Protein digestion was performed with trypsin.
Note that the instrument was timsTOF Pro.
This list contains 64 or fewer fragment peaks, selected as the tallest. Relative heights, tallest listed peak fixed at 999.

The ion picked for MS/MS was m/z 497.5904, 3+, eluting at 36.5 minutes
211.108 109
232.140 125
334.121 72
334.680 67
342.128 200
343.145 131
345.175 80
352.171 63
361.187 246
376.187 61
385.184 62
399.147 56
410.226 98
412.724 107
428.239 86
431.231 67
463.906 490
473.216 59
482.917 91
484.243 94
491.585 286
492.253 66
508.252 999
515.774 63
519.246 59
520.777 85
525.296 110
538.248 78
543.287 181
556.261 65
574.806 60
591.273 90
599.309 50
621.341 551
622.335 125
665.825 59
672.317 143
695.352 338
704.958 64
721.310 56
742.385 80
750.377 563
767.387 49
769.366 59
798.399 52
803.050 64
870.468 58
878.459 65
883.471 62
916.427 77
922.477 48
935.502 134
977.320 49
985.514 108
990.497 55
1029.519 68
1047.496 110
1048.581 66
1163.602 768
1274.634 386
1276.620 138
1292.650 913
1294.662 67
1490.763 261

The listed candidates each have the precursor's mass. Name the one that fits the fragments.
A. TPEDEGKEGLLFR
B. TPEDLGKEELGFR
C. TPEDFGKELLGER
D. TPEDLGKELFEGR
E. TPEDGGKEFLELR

The answer is D. b and y ions matched: 4 for A, 9 for B, 5 for C, 13 for D and 4 for E.

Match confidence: 0.99
Fragment assignments:
| m/z | ion |
|---|---|
| 232.140 | y2 |
| 361.187 | y3 |
| 508.252 | y4 |
| 621.341 | y5 |
| 750.377 | y6 |
| 878.459 | y7 |
| 935.502 | y8 |
| 1048.581 | y9 |
| 1163.602 | y10 |
| 1292.650 | y11 |
| 695.352 | y12^2+ |
| 463.906 | y12^3+ |
| 556.261 | b5 |
| 492.253 | b9^2+ |
| 431.231 | y7-NH3^2+ |
| 1274.634 | y11-H2O |
| 538.248 | b5-H2O |
| 491.585 | precursor-H2O^3+ |
| 342.128 | int PED |
| 519.246 | int ELFE |